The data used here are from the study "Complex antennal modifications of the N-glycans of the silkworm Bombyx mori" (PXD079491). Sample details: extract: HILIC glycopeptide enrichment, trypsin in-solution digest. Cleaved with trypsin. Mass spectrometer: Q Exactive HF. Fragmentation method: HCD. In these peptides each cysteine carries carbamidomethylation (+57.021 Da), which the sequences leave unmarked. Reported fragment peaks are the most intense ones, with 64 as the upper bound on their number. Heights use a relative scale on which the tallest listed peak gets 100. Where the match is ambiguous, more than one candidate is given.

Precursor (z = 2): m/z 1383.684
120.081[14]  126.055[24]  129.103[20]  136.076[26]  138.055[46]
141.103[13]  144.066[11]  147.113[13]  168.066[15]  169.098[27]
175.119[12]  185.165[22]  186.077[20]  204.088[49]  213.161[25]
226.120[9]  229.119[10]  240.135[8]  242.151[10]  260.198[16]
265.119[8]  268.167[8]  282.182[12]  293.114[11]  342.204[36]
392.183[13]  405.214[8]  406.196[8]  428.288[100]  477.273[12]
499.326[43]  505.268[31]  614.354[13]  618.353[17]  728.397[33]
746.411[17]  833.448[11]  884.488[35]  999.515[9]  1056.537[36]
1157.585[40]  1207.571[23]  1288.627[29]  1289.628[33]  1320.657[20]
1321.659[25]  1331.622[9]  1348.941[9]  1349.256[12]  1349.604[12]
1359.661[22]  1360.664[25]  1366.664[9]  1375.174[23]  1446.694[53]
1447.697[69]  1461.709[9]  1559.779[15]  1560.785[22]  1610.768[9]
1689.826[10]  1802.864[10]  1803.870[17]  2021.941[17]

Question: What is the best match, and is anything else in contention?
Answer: IVEYLQSMNEISAMTGDGVNDAPALK, 99%

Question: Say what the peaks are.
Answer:
y(4)	428.288
y(15) isotope	1447.697
y(15)	1446.694
y(5)	499.326
y(12)	1157.585
b(3)	342.204
y(11)	1056.537
y(9)	884.488
y(7)	728.397
y(13) isotope	1289.628
b(4)	505.268
y(13)	1288.627
int. AP	169.098
imm Y	136.076
b(2)	213.161
b(11) isotope	1321.659
y(14) isotope	1360.664
b(10)	1207.571
p-NH3^2+	1375.174
a(2)	185.165
y(16) isotope	1560.785
y(14)	1359.661
b(11)	1320.657
y(1)-H2O	129.103
y(18) isotope	1803.870
b(5)	618.353
b(6)	746.411
b(19)-NH3	2021.941
y(2)	260.198
y(16)	1559.779
y(6)	614.354
y(1)	147.113
int. VEY	392.183
int. AP-CO	141.103
int. PAL	282.182
a(4)	477.273
int. EY	293.114
b(7)	833.448
y(18)	1802.864
int. LQ	242.151
int. VE	229.119
y(10)	999.515
b(13)-NH3	1461.709
int. EY-CO	265.119
int. YLQ	405.214
int. EYL	406.196
int. APA	240.135

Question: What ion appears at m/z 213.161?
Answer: The signal at m/z 213.161 corresponds to b(2), namely the first 2 residues (IV), charge 1+.

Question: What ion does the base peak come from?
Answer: That peak, m/z 428.288, is y(4): the last 4 residues (PALK), charge 1+.